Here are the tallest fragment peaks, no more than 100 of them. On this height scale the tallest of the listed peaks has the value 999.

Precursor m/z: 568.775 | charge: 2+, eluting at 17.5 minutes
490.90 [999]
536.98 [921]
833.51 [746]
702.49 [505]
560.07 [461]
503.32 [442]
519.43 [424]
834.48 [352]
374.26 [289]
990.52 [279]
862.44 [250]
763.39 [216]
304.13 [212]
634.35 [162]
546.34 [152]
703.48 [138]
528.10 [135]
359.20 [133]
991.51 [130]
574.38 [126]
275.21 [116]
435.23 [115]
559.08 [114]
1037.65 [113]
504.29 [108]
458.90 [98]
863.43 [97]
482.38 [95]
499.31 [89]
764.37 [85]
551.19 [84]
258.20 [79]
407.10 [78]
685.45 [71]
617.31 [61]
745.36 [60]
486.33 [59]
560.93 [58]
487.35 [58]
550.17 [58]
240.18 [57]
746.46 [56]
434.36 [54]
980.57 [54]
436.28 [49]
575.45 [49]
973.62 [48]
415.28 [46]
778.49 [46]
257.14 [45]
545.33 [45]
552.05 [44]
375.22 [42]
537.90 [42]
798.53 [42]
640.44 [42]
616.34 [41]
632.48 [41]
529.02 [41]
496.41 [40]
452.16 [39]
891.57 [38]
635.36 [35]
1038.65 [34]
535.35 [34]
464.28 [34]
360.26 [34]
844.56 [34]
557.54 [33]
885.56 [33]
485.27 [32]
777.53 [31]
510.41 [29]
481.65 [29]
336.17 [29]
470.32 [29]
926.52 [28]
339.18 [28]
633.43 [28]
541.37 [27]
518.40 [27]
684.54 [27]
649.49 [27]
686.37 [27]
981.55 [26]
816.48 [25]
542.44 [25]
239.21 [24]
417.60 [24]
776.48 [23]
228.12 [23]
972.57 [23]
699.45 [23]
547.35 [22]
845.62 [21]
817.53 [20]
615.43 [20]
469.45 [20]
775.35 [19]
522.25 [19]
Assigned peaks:
258.20	y_2-NH3+
275.21	y_2+
304.13	b_3+
374.26	y_3+
375.22	y_3+ isotope
435.23	b_4+
486.33	y_4-NH3+
490.90	y_8++
503.32	y_4+
504.29	y_4+ isotope
519.43	y_9++
545.33	b_5-H2O+
546.34	b_5-NH3+
547.35	b_5-NH3+ isotope
560.07	precursor-H2O++
574.38	y_5+
575.45	y_5+ isotope
616.34	b_6-H2O+
617.31	b_6-NH3+
634.35	b_6+
635.36	b_6+ isotope
685.45	y_6-NH3+
686.37	y_6-NH3+ isotope
702.49	y_6+
703.48	y_6+ isotope
745.36	b_7-H2O+
763.39	b_7+
764.37	b_7+ isotope
816.48	y_7-NH3+
833.51	y_7+
834.48	y_7+ isotope
862.44	b_8+
863.43	b_8+ isotope
972.57	b_9-H2O+
980.57	y_8+
981.55	y_8+ isotope
990.52	b_9+
991.51	b_9+ isotope
1037.65	y_9+
1038.65	y_9+ isotope
Call: VGM[+15.9949]MQAEVQK
Match confidence: 0.99
Monoisotopic mass: 1135.5366 Da
Bonds covered: 9 of 9
Measured neutral mass: 1135.535 Da

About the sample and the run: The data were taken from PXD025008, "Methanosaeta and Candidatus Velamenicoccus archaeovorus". Conditions of this sample: run type: fraction series; organism: Methanosaeta and Candidatus Velamenicoccus archaeovorus (enrichment culture); material: cells; medium: methanogenic medium with limonene as carbon source; extract: 10 000 S pellet (10kS cells); fraction: gel slice 10. Digestion protease: trypsin. Mass spectrometer: LTQ Orbitrap Velos. Fragmentation method: CID. Fragments were measured at unit resolution, so match them within 0.5 m/z.